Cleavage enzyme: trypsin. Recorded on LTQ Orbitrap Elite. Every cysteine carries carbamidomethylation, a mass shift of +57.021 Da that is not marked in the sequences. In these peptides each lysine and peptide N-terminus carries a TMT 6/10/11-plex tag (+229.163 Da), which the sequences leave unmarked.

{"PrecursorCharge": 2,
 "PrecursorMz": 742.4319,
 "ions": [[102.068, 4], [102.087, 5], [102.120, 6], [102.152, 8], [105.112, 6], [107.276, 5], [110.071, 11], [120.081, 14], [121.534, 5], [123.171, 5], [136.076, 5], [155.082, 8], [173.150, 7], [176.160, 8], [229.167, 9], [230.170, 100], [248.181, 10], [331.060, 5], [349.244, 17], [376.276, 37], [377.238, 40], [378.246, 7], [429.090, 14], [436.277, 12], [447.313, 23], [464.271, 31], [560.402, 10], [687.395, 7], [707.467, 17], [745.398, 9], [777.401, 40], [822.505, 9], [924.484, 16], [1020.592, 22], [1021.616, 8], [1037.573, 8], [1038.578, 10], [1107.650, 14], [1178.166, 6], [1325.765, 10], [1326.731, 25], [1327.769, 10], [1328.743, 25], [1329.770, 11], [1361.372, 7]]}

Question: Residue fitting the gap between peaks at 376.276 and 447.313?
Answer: For a gap of 71.037, the match is alanine (A), with residue mass 71.037.

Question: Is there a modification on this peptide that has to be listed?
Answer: No modifications to list.

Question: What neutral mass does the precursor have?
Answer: Computed: 1482.849 Da. Method: (m/z − 1.00728) × 2.

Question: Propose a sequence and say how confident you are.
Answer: FSPTDFLAK (confidence 99%)

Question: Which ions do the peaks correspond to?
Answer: tag ion (230.170), b1 (377.238), b5 (777.401), y1 (376.276), b2 (464.271), y2 (447.313), y7 (1020.592), a1 (349.244), y4 (707.467), imm. F (120.081), a2 (436.277), y3 (560.402)

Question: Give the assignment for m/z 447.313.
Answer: m/z 447.313: y2, the last 2 residues (AK), charge 1+.

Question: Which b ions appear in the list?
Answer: b1, b2 and b5.

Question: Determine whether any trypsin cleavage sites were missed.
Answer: No.

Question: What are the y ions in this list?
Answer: y1, y2, y3, y4 and y7.